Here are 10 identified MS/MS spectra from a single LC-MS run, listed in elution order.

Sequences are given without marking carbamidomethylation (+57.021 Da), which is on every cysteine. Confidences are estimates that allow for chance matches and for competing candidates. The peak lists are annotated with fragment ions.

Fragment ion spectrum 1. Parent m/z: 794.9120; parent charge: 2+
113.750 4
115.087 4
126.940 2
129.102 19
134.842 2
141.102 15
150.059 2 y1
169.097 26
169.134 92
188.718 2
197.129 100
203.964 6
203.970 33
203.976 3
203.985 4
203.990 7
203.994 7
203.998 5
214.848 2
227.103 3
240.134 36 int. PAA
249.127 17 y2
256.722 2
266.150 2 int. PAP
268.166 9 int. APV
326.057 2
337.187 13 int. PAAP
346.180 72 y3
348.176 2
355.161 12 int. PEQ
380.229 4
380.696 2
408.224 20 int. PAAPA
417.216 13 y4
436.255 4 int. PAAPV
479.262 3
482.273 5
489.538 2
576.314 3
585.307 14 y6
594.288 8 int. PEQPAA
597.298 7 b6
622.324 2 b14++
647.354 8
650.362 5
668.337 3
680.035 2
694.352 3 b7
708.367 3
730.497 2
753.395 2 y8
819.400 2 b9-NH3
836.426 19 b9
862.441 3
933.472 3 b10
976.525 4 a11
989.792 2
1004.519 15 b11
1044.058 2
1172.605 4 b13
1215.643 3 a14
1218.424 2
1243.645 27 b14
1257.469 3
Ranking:
* GGKPEQPAAPAPAAPVM	0.99
Explained intensity: 44%
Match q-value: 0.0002
Precursor neutral mass: 1587.809 Da
Residues the ladder does not order: G1-Q6, P12-A13

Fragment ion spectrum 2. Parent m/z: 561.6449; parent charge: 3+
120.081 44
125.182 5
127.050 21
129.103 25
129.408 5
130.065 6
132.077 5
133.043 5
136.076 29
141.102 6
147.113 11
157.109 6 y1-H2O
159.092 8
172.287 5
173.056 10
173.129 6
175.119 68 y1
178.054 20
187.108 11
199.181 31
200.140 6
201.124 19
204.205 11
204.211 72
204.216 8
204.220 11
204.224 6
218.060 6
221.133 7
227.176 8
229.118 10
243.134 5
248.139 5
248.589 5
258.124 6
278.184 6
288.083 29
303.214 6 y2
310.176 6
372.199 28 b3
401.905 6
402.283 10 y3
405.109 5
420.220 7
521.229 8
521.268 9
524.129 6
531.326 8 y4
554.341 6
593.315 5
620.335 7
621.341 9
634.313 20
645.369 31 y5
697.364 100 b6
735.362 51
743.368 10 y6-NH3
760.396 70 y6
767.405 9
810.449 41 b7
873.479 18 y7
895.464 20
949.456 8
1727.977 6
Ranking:
* RQSPIDLIDNEVKR	0.99
Explained intensity: 37%
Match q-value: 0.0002
Precursor neutral mass: 1681.913 Da
Residues the ladder does not order: R1-S3, P4-D6

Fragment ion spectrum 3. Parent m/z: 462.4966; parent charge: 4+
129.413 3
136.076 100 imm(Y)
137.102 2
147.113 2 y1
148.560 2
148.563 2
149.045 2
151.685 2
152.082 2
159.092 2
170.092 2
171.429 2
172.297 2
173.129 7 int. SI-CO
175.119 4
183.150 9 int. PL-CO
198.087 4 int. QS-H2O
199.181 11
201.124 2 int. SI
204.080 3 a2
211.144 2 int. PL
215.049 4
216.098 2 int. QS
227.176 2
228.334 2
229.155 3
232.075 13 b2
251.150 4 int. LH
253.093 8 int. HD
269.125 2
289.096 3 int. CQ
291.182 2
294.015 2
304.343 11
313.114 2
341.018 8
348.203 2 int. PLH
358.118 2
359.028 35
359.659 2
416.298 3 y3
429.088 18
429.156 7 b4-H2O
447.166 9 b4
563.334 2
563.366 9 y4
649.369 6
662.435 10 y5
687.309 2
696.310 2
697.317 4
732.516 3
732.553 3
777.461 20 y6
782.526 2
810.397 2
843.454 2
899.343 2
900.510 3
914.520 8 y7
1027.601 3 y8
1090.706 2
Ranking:
* ACQSIYPLHDVFIRK	0.99
Explained intensity: 58%
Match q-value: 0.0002
Precursor neutral mass: 1845.957 Da
Residues the ladder does not order: A1-C2, Q3-S4, I5-P7, I13-R14

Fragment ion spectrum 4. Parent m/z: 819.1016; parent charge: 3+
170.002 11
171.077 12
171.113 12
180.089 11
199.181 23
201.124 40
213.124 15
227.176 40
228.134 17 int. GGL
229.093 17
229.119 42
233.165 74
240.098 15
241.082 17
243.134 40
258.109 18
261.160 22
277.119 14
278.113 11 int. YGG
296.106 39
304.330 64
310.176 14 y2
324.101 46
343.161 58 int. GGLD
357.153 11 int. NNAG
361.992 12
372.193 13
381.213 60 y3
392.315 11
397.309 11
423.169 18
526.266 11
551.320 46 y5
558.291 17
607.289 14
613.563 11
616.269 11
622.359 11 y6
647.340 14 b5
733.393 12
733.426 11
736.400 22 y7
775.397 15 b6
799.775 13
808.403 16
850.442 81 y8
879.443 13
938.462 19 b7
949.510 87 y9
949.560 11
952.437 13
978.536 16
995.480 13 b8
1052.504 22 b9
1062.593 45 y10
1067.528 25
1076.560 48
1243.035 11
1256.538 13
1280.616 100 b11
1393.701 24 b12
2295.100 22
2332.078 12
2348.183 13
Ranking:
* KFLEEQYGGLDILVNNAGIAYK	0.99
Explained intensity: 41%
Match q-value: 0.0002
Precursor neutral mass: 2454.283 Da
Residues the ladder does not order: K1-E5, L10-D11, G18-I19, Y21-K22

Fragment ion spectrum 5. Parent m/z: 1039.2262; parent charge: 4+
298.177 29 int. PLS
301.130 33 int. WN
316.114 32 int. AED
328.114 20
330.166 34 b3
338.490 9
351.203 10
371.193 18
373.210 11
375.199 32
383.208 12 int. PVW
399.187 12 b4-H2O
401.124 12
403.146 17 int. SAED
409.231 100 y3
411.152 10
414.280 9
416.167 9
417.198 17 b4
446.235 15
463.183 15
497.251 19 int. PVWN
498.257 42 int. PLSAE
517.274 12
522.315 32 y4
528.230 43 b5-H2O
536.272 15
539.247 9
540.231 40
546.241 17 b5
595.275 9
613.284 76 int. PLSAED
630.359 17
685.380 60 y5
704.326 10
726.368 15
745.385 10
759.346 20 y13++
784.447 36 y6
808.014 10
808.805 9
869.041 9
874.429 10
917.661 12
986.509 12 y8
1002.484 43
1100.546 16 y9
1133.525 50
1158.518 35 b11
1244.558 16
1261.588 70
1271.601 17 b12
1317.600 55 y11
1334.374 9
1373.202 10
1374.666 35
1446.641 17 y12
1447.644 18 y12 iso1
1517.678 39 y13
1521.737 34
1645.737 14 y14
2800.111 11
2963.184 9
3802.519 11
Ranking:
* TVESEPLSAEDLPVWNFDGSSTFQAEGCNSDVYLHPR	0.90
Explained intensity: 57%
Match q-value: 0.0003
Precursor neutral mass: 4152.876 Da
Residues the ladder does not order: T1-E3, P6-D11, P13-F23, G27-C28, S30-D31, H35-R37

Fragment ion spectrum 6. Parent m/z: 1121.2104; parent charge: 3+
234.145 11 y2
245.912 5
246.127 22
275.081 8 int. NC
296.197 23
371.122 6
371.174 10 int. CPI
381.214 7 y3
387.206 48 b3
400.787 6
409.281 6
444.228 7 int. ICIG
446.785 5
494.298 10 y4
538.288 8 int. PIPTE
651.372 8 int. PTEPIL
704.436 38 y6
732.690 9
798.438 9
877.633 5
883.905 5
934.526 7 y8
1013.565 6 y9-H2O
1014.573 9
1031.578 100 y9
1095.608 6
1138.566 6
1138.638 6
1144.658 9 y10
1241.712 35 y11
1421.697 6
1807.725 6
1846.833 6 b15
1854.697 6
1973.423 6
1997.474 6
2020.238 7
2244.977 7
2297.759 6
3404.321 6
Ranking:
* IICIGMNYVDHCLEQNCPIPTEPILFSK	0.90
Explained intensity: 63%
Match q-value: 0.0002
Precursor neutral mass: 3360.609 Da
Residues the ladder does not order: I1-C3, I4-Q15, N16-C17, T21-E22, P23-I24, S27-K28

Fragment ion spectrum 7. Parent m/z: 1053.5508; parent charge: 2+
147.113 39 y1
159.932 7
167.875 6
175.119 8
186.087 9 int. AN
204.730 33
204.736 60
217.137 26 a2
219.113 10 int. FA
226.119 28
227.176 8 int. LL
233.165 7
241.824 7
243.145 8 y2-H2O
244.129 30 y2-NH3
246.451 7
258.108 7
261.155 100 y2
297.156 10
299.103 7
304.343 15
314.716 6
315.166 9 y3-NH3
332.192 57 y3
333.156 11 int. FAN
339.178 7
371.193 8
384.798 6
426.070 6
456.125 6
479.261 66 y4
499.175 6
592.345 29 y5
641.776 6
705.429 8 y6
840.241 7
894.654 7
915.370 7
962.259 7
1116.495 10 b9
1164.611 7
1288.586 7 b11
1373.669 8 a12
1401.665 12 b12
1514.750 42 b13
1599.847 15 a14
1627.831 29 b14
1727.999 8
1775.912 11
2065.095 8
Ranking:
* MLNEDELRDATLLIFANK	0.90
Explained intensity: 63%
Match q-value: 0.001
Precursor neutral mass: 2105.087 Da
Residues the ladder does not order: M1-D9, A10-T11

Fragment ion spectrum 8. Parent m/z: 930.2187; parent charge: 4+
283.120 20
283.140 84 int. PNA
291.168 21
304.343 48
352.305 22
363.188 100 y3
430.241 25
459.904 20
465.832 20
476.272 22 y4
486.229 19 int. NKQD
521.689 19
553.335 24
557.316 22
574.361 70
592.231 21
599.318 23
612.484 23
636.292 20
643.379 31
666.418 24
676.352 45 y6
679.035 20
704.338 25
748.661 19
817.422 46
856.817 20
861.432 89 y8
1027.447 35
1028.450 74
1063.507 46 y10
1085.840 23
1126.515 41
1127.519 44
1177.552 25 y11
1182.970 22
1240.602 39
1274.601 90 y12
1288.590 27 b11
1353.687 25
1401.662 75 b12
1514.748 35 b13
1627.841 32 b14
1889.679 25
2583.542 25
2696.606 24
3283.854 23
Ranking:
* MLNEDELRDATLLIFANKQDLPNAMNAAEITDK	0.90
Explained intensity: 41%
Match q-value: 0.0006
Precursor neutral mass: 3716.846 Da
Residues the ladder does not order: M1-T11, F15-L21, A24-M25, N26-A27, A28-E29, T31-K33

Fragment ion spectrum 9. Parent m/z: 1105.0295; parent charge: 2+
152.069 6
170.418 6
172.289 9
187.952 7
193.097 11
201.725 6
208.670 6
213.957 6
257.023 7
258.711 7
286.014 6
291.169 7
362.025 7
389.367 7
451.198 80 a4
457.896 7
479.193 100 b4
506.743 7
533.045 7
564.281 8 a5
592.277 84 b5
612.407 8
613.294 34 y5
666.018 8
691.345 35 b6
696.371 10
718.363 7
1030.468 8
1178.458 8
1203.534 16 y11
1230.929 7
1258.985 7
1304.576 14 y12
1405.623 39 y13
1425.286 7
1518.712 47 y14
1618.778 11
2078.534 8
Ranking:
* (-17.03)-QFGYLVLTTSSGIMDHEEAK	0.90
Explained intensity: 69%
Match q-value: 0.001
Precursor neutral mass: 2208.044 Da
Residues the ladder does not order: Q1-Y4, S10-D15, H16-K20

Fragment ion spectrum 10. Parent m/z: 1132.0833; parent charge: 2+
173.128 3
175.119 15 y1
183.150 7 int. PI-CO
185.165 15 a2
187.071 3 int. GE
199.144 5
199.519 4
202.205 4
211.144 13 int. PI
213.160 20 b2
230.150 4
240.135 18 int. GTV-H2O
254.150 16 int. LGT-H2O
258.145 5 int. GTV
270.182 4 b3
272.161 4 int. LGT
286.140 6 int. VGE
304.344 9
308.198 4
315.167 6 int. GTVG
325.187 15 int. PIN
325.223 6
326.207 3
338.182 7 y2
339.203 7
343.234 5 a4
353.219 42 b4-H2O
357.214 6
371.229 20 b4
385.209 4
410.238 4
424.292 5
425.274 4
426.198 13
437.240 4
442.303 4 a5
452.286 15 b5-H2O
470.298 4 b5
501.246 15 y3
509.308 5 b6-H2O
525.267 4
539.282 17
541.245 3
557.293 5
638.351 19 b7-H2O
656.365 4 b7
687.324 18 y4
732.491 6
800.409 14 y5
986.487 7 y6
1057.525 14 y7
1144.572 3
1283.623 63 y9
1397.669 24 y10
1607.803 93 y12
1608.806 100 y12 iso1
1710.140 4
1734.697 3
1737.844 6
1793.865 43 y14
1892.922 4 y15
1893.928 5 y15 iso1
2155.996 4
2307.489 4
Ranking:
* VLGTVGEPINPEAWLWYYR	0.99
Explained intensity: 82%
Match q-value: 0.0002
Precursor neutral mass: 2262.152 Da
Residues the ladder does not order: V1-L2, G6-E7, P8-I9, P11-E12

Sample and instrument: The digest was prepared with trypsin. Source instrument: Q Exactive.